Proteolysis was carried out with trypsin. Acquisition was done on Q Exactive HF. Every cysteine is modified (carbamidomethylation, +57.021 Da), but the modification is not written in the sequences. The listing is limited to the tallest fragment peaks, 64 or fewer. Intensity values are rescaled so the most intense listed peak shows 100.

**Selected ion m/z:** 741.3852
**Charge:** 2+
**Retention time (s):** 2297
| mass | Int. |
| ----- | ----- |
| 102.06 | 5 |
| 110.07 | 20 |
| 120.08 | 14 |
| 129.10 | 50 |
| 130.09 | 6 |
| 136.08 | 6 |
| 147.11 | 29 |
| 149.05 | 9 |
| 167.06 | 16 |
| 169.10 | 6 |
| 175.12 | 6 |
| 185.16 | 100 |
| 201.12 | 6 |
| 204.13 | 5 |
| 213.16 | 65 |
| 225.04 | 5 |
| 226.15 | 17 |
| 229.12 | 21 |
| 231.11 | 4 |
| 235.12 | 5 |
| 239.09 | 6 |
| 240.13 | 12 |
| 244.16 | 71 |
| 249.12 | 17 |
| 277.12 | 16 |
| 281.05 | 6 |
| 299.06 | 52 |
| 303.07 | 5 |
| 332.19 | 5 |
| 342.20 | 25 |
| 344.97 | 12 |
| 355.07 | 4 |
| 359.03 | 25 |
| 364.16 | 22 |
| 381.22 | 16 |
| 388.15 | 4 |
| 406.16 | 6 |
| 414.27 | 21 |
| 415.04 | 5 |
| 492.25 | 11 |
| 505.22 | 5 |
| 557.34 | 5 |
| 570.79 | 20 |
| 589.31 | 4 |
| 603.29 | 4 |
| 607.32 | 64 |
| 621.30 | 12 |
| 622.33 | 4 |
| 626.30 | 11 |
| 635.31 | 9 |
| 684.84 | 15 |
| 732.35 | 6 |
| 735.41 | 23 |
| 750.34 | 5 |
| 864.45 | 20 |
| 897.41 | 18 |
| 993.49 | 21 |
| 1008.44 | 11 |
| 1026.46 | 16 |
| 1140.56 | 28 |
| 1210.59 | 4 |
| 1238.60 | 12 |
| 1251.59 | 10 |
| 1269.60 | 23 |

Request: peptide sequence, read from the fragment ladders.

With a charge of 2+, the precursor at m/z 741.3852 amounts to 1480.756 Da as a neutral molecule.

y series, C-terminal end first, starting from the mass of water plus a proton (19.018):
y1 147.11: +128.09 = K
y2 244.16: +97.05 = P
y3 381.22: +137.06 = H
y5 607.32: +226.10 = a gap, perhaps E + P
y6 735.41: +128.09 = K
y7 864.45: +129.04 = E
y8 993.49: +129.04 = E
y9 1140.56: +147.07 = F
y10 1269.60: +129.04 = E
From the final y ion to the full peptide (MH+): 212.16 = a gap, perhaps L/I + V

b ladder from the N-terminus, baseline proton = 1.007:
b2 213.16: +212.15 = a gap, perhaps L/I + V
b3 342.20: +129.04 = E
b? 1238.60: +896.40 = residues left unassigned
Between the last b ion and the whole peptide (MH+ - H2O): 225.15 = a gap, perhaps K + P

So far the sequence reads <gap 212.15>EFEEK<gap 226.10>HPK, with masses in place of the unread parts.

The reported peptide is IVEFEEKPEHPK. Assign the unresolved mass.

212.15 Da is IV, whose residues add up to 212.152.
226.10 Da is PE, whose residues add up to 226.095.
Total: 1480.756 Da calculated, 1480.756 Da from the precursor.

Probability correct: 99%
Ions assigned: imm(E) 102.06 | imm(H) 110.07 | imm(F) 120.08 | y1-H2O 129.10 | y1-NH3 130.09 | y1 147.11 | a2 185.16 | VE-CO internal 201.12 | b2 213.16 | y2-H2O 226.15 | VE internal 229.12 | HP internal 235.12 | y2 244.16 | EF-CO internal 249.12 | EF internal 277.12 | b3 342.20 | PEH internal 364.16 | y3 381.22 | EFE-H2O internal 388.15 | EFE internal 406.16 | y4-H2O 492.25 | VEFE internal 505.22 | y9++ 570.79 | y5-H2O 589.31 | y5 607.32 | y10-H2O++ 626.30 | y10++ 635.31 | y11++ 684.84 | y6 735.41 | y7 864.45 | y8 993.49 | y9 1140.56 | b10 1238.60 | y10-H2O 1251.59 | y10 1269.60